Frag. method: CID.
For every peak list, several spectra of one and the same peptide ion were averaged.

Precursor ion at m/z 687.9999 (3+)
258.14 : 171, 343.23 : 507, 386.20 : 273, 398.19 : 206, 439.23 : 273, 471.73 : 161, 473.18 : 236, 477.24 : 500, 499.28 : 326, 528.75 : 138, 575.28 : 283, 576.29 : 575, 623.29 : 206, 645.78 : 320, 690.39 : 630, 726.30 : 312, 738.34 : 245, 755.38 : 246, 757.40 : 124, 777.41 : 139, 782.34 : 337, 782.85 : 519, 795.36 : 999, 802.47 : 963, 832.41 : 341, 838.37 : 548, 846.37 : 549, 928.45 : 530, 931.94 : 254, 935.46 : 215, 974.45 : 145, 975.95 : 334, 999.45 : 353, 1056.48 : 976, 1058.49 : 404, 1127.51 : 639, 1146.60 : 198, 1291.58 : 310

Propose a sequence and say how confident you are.
#1 LSGIQLC(+57.02)YAGGFGYHAYGK (99%)

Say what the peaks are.
258.14,b3
386.20,internal SGIQ
398.19,y7^2+
471.73,y8^2+
499.28,b5
528.75,y10^2+
575.28,y5
645.78,y12^2+
738.34,y6
782.34,y14^2+
782.85,y14^2+ isotope
795.36,y7
846.37,y15^2+
935.46,b8
999.45,y9
1056.48,y10
1127.51,y11